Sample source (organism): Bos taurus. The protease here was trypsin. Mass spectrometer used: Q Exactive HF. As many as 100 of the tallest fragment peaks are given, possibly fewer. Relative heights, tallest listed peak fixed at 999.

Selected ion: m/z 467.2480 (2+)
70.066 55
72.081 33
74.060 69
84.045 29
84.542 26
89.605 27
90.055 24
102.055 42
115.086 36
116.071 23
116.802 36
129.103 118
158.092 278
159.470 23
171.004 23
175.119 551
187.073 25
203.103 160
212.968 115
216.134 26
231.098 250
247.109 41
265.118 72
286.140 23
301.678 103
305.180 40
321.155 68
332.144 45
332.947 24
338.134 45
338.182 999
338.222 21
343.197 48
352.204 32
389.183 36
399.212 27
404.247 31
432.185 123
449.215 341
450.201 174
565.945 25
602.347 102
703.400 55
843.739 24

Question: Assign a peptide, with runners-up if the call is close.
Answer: TETPTVSKA (0.98)

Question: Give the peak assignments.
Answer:
- y1, 90.055
- y3, 305.180
- y4, 404.247
- y6, 602.347
- y6++, 301.678
- y7, 703.400
- y7++, 352.204
- b2, 231.098
- b3, 332.144
- y7-H2O++, 343.197
- a1, 74.060
- a2, 203.103
- P immonium, 70.066
- V immonium, 72.081
- E-H2O immonium, 84.045
- E immonium, 102.055

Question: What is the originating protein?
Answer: Vesicle-associated membrane protein-associated protein B (VAPB, A2VDZ9), residues 148 to 156.